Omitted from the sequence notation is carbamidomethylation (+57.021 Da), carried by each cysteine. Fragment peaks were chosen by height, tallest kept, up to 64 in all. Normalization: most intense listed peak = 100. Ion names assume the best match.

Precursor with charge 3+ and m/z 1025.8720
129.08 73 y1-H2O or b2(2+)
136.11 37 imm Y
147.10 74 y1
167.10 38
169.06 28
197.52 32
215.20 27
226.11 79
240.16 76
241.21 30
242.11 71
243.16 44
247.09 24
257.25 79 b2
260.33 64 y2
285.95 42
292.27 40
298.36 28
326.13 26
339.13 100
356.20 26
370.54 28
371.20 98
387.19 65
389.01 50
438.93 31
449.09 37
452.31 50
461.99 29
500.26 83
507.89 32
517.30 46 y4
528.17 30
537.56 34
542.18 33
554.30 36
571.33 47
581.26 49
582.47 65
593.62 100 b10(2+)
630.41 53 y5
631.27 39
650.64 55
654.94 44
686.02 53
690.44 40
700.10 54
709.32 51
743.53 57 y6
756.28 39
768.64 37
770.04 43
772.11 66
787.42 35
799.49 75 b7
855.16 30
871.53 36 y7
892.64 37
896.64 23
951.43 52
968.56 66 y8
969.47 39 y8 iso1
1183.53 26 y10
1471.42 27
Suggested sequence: KKTQAEIEQEMATLQYTNPQLLEQLK
Probability correct: 99%
Could also be: n/a
Modified residues: none
Calculated monoisotopic mass: 3074.5958 Da
Precursor mass error: -0.5 ppm
Share of listed intensity explained: 27%
Residues the ladder does not order: T3-I7, E8-E10, M11-Y16, T17-N18, E23-Q24

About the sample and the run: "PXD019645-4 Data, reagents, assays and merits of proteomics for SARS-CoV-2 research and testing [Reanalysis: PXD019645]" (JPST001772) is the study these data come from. The protein sample was treated with trypsin for digestion. MS used: Orbitrap Fusion Lumos. Fragment tolerance: 0.5 m/z.